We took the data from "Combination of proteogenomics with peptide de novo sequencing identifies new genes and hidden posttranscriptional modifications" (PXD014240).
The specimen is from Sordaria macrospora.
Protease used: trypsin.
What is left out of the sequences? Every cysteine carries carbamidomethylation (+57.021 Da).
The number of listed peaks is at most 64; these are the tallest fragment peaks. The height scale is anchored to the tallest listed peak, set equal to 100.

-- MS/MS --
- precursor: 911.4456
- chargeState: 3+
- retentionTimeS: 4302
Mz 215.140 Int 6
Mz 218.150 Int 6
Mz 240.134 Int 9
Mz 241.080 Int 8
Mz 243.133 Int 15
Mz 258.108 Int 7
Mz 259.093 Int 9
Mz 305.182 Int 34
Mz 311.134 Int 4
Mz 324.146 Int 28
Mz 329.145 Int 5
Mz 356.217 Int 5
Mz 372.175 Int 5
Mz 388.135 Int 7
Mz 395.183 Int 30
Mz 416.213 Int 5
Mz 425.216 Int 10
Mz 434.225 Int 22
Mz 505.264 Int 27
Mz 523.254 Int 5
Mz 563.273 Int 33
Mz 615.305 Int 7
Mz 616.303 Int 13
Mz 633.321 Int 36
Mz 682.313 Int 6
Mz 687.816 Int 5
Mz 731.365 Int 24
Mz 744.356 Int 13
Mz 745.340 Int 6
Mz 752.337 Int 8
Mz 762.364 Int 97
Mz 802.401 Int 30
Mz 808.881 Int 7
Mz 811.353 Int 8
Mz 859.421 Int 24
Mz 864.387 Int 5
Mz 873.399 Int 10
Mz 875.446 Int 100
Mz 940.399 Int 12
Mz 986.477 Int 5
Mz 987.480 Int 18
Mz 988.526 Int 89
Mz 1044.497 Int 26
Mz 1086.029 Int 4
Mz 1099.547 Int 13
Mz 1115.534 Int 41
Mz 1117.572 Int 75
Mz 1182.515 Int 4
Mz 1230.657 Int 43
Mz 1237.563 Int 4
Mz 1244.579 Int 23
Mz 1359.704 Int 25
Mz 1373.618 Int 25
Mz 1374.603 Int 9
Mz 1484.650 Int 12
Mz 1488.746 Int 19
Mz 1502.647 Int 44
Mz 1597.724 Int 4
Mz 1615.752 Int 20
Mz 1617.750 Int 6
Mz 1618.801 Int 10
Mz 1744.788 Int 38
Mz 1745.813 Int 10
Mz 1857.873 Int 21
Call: WHAPAPAAGQGAEEELELLEQAESAK (prob. 0.98)
Modified residues: none
Formula: C119H182N32O42
Theoretical neutral mass: 2731.3089 Da
Precursor mass error: +2.2 ppm
Bond coverage: 21 of 25
From protein: MOSC domain-containing protein (SMACR_07875, A0A8S8ZH95)
Position in protein: 87-112
Interpreted peaks:
internal-EL-CO	215.140
y2	218.150
internal-APA	240.134
internal-EE-H2O	241.080
internal-EL	243.133
internal-EQ	258.108
internal-EE	259.093
y3	305.182
internal-EQA-H2O	311.134
b2	324.146
internal-EQA	329.145
internal-LEL	356.217
internal-EEL	372.175
internal-EEE	388.135
b3	395.183
y4-H2O	416.213
internal-PAAGQ	425.216
y4	434.225
y5	505.264
b5	563.273
y6-H2O	615.305
y6	633.321
b7	731.365
y7-H2O	744.356
y7-NH3	745.340
y7	762.364
b8	802.401
b9	859.421
b17-NH3++	864.387
y8	875.446
b10	987.480
y9	988.526
b11	1044.497
b12	1115.534
y10	1117.572
y11	1230.657
b13	1244.579
y12	1359.704
b14	1373.618
b15-H2O	1484.650
y13	1488.746
b15	1502.647
b16-H2O	1597.724
b16	1615.752
b17	1744.788
b18	1857.873